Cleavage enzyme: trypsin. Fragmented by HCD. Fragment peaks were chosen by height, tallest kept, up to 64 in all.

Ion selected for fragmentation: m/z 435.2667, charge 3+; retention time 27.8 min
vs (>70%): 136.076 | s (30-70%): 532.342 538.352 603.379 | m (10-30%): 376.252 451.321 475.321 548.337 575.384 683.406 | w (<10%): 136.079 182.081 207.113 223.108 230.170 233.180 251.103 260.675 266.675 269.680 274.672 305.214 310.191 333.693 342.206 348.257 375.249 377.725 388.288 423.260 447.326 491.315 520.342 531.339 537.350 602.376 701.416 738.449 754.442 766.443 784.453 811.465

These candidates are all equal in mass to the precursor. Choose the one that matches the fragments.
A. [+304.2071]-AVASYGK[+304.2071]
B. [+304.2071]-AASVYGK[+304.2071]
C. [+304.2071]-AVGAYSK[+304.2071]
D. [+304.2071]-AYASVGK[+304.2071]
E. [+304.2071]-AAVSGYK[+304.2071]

Answer: C

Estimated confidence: firm, 99%
Annotated peaks:
  136.076 imm Y
  532.342 b3
  603.379 b4
  538.352 y2
  376.252 b1
  451.321 y1
  683.406 y3-H2O
  475.321 b2
  575.384 a4
  701.416 y3
  305.214 intact tag
  342.206 y3-H2O²⁺
  348.257 a1
  520.342 y2-H2O
  260.675 y2-H2O²⁺
  766.443 b5
  223.108 internal-YS-CO
  811.465 y5-H2O
  447.326 a2
  251.103 internal-YS
  377.725 y4-H2O²⁺
  269.680 y2²⁺
  754.442 y4-H2O
  738.449 a5